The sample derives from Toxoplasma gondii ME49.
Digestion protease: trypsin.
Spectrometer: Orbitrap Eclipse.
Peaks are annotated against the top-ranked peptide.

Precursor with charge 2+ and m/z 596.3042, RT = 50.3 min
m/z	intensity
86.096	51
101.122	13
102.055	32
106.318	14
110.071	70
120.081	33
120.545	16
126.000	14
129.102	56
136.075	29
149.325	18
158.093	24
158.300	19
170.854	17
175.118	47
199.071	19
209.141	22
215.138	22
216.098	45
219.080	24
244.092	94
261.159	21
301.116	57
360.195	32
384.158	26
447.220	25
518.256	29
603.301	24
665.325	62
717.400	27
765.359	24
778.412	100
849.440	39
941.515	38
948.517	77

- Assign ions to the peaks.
    447.220 y4
  518.256 y5 +A
  665.325 y6 +F
  778.412 y7 +L
  948.517 y9 +GI
  244.092 b2 +NE
  301.116 b3 +G
  129.102 y1-H2O
  216.098 a2
  261.159 int LF
  86.096 imm L/I
  102.055 imm E
  120.081 imm F

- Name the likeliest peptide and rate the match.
  1. NEGILFANDAK (confidence 99%)

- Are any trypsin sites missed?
  There are none.

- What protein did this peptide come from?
  NOL1/NOP2/sun family protein (TGME49_288530, S8EZR0), residues 411 to 421.

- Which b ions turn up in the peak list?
  b2 and b3.